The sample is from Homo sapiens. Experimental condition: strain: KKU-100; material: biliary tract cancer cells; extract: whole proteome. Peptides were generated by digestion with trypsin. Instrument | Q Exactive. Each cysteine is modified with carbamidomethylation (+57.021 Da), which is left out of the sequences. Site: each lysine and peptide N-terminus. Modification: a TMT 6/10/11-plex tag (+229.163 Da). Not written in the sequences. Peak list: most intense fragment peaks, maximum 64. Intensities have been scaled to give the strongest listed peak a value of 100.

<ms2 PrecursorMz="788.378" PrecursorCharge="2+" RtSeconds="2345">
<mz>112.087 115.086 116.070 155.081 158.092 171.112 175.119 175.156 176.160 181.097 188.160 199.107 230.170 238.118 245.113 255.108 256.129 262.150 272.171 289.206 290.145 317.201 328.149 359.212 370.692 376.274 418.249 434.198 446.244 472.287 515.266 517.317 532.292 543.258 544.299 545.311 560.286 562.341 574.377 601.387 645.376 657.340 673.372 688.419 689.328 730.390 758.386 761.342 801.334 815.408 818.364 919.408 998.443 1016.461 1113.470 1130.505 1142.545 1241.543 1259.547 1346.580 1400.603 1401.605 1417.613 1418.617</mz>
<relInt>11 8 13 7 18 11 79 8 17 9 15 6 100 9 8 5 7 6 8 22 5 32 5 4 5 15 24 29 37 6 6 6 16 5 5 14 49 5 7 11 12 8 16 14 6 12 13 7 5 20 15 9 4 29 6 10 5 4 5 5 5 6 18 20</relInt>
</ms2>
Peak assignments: 112.087 is R-17 immonium; 155.081 is internal GP; 158.092 is y(1)-17; 171.112 is internal PT-28; 175.119 is y(1); 181.097 is internal PT-18; 199.107 is internal PT; 230.170 is intact tag; 238.118 is internal PTG-18; 256.129 is internal PTG; 289.206 is a(1); 290.145 is y(2); 317.201 is b(1); 328.149 is internal PTE; 418.249 is a(2); 434.198 is y(4); 446.244 is b(2); 532.292 is a(3); 543.258 is b(3)-17; 560.286 is b(3); 657.340 is b(4); 730.390 is a(5); 758.386 is b(5); 761.342 is y(7); 801.334 is y(8)-17; 815.408 is b(6); 818.364 is y(8); 919.408 is y(9); 998.443 is y(10)-18; 1016.461 is y(10); 1113.470 is y(11)-17; 1130.505 is y(11); 1142.545 is b(9); 1241.543 is y(12)-18; 1259.547 is y(12)
Peptide candidates:
1. SENPTGPTEGSDR (almost certain)
Theoretical neutral mass: 1574.7375 Da | Bonds covered: 9 of 12 | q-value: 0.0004 | Species: Homo sapiens | Measured neutral mass: 1574.741 Da